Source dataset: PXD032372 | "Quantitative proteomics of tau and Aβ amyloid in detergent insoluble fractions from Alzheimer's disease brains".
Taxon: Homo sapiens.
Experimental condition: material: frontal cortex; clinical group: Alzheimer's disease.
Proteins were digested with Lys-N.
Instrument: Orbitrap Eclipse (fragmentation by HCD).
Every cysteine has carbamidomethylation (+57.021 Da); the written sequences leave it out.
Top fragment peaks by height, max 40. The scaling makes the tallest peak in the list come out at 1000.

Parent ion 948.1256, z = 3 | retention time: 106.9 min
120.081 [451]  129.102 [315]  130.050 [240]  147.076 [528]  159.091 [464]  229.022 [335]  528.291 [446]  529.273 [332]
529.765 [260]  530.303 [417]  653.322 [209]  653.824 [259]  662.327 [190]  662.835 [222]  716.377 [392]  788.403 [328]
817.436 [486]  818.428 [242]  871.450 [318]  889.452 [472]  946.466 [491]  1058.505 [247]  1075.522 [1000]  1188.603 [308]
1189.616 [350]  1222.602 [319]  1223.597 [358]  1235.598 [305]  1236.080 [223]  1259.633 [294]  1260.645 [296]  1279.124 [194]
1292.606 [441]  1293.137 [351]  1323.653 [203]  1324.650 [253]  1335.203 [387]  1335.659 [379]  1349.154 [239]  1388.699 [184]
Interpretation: RVASNPYTWFTMEALEETWRNLQ
Conf.: 99%
PTMs: none
Molecular formula: C128H188N34O38S
Cleavages seen: 14 of 22
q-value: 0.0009
Cleavage: one end was not made by the enzyme
Residues whose order the peaks leave open: R1-N5, P6-Y7, L15-E16, R20-L22
Peak identities: y1 at 147.076; y4 at 530.303; y5 at 716.377; y6 at 817.436; y7 at 946.466; y9 at 1188.603; y10 at 1259.633; y11 at 1388.699; b5 at 528.291; b7 at 788.403; b8 at 889.452; b9 at 1075.522; b10 at 1222.602; b11 at 1323.653; b11++ at 662.327; y1-NH3 at 130.050; b2-NH3++ at 120.081; b8-H2O at 871.450; b9-NH3 at 1058.505; b9-H2O++ at 529.273; b9-NH3++ at 529.765; b11-H2O++ at 653.322; b11-NH3++ at 653.824; imm W at 159.091; b11++ iso1 at 662.835; y9 iso1 at 1189.616; b10 iso1 at 1223.597; y10 iso1 at 1260.645; b11 iso1 at 1324.650